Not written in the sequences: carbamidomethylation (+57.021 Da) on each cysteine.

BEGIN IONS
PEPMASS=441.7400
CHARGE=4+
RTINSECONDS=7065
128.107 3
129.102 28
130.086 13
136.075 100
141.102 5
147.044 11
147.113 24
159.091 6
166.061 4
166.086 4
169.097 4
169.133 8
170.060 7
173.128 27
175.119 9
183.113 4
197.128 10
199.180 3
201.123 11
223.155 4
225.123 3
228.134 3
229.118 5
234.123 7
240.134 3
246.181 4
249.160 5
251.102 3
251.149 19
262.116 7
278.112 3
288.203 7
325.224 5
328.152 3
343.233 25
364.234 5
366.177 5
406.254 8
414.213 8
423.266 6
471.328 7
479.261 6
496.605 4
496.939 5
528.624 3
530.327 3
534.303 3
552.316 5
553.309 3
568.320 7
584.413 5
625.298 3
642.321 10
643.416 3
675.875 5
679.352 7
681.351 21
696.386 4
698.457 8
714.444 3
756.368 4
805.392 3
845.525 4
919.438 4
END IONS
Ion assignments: 136.075 = imm Y; 129.102 = y1-H2O; 343.233 = y3; 147.113 = y1; 251.149 = internal LH; 130.086 = y1-NH3; 201.123 = internal LD-CO; 197.128 = internal PV; 642.321 = b5; 169.133 = internal PV-CO; 698.457 = y6; 414.213 = b3; 471.328 = y4; 479.261 = internal LHLD; 423.266 = y7^2; 496.939 = y12^3 isotope; 366.177 = internal HLD; 584.413 = y5; 229.118 = internal LD; 675.875 = y11^2; 325.224 = y3-H2O; 364.234 = internal LHL; 249.160 = a2; 496.605 = y12^3; 246.181 = y2; 845.525 = y7; 919.438 = b7; 223.155 = internal LH-CO; 553.309 = y9-NH3^2; 805.392 = b6; 534.303 = y13^3; 228.134 = internal NL; 278.112 = internal YN
Best match: YLHLDYNFNLKPVK 99%
Molecular formula: C85H126N20O21
Calculated mass: 1762.9406 Da
Precursor mass error: -5.5 ppm
Explained intensity: 65%
Cleavages seen: 12 of 13
Source protein: Pre-mRNA-processing-splicing factor 8 (PRPF8, Q6P2Q9)
Position in protein: 515-528
Residues the ladder does not order: L4-D5

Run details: Species: Homo sapiens. Sample details: material: cultured cells; medium: RPMI 1640 with 10% fetal calf serum. The peptide ions were fragmented by HCD.